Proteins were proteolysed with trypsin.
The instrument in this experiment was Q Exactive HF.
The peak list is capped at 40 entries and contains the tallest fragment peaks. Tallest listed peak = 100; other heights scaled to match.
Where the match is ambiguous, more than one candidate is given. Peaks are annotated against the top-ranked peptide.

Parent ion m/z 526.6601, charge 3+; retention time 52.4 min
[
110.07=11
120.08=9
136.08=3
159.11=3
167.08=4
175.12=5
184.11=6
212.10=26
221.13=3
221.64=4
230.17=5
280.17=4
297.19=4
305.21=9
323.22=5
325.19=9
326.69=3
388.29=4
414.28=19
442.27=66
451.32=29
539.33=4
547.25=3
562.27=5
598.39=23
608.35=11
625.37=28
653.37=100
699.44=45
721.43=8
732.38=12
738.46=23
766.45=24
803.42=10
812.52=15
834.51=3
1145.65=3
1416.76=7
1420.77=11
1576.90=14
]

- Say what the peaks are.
  110.07 is imm(H) | 120.08 is imm(F) | 184.11 is int. PN-CO | 212.10 is int. PN | 221.64 is b1^2 | 305.21 is whole tag | 325.19 is int. PNI | 414.28 is a1 | 442.27 is b1 | 451.32 is y1 | 539.33 is b2 | 598.39 is y2 | 625.37 is a3 | 653.37 is b3 | 699.44 is y3 | 738.46 is a4 | 766.45 is b4 | 812.52 is y4

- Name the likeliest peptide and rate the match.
  [+304.2071]-HPNIITFK[+304.2071]
Reliability: confident

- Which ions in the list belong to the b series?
  b1, b2, b3 and b4.

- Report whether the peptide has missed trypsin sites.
  No.

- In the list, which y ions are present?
  y1, y2, y3 and y4.